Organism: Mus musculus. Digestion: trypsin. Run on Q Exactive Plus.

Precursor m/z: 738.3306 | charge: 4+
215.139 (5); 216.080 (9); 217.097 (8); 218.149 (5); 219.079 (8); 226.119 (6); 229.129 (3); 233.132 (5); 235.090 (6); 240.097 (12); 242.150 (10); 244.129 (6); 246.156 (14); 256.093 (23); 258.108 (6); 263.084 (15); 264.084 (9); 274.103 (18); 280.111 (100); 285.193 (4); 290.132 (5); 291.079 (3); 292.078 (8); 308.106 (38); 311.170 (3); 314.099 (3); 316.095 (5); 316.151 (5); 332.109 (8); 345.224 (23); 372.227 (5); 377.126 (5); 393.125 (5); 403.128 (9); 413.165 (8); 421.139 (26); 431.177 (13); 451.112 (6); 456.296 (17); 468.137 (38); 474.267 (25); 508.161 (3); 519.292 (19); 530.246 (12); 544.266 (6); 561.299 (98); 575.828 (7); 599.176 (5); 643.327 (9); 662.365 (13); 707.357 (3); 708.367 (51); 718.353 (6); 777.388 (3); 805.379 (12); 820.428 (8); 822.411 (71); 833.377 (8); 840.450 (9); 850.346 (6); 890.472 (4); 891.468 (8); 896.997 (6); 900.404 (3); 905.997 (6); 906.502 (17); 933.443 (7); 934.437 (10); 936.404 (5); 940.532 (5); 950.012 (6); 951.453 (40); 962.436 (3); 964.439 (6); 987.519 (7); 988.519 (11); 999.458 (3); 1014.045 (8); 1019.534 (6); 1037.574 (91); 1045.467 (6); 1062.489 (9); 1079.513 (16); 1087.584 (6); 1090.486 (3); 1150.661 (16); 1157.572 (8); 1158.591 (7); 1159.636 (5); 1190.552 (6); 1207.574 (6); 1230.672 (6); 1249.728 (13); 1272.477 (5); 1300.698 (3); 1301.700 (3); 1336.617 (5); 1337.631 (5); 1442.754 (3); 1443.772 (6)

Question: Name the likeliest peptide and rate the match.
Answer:
1. C(cam)FC(cam)MTDDKVDKTLEQQENFSEVAR | confident

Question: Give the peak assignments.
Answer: internal TL at 215.139, y2-NH3+ at 229.129, internal EQ-H2O at 240.097, internal DK at 244.129, y2+ at 246.156, internal EQ at 258.108, internal C(cam)M-CO at 264.084, a2+ at 280.111, internal C(cam)M at 292.078, b2+ at 308.106, internal TDD-H2O at 314.099, internal SEV at 316.151, internal TDD at 332.109, y3+ at 345.224, internal C(cam)MT at 393.125, b3+ at 468.137, y4+ at 474.267, y5+ at 561.299, b4+ at 599.176, y6+ at 708.367, y7-NH3+ at 805.379, y7+ at 822.411, y8-H2O+ at 933.443, b15++ at 936.404, y8+ at 951.453, y9-NH3+ at 1062.489, y9+ at 1079.513, y10-NH3+ at 1190.552, y10+ at 1207.574, b10+ at 1272.477, y11+ at 1336.617, y11+ isotope at 1337.631

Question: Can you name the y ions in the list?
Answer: y2, y3, y4, y5, y6, y7, y8, y9, y10 and y11.

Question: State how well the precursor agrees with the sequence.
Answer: Since the calculated m/z is 738.3308, the error works out to -0.3 ppm.

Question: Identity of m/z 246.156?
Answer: Ion y2+ is the peak at m/z 246.156: the last 2 residues (AR), charge 1+.